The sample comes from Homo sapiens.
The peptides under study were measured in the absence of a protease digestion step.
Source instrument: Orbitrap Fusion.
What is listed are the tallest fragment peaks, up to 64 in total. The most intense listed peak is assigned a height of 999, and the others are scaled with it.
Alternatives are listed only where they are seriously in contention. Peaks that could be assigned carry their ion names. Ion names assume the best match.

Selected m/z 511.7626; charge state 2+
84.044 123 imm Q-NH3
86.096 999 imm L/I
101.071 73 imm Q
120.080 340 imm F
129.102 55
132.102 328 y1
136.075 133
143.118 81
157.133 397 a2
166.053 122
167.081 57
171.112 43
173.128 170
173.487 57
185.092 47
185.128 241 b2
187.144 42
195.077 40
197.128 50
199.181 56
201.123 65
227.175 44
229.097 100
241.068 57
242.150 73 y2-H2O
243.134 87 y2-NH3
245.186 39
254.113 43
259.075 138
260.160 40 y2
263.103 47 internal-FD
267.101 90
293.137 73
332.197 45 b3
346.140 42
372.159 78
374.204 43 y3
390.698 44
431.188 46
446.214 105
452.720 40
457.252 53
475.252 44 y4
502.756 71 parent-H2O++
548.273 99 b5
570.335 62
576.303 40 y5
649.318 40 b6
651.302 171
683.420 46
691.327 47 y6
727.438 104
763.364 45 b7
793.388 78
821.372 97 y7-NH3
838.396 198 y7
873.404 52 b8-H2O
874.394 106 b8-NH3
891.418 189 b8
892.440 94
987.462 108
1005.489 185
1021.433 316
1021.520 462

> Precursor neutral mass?
1021.511 Da [(m/z − 1.00728) × 2].

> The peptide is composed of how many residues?
Residues: 9.

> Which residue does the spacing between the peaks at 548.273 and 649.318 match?
Between the peaks lies a gap of 101.045, matching threonine (T), for which the residue mass is 101.048.

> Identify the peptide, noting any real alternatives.
ALFDTTNQL
ID confidence: 0.99

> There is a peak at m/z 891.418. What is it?
The peak at m/z 891.418 is the ion b8, which here means the first 8 residues (ALFDTTNQ), charge 1+.

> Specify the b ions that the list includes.
b2, b3, b5, b6, b7 and b8.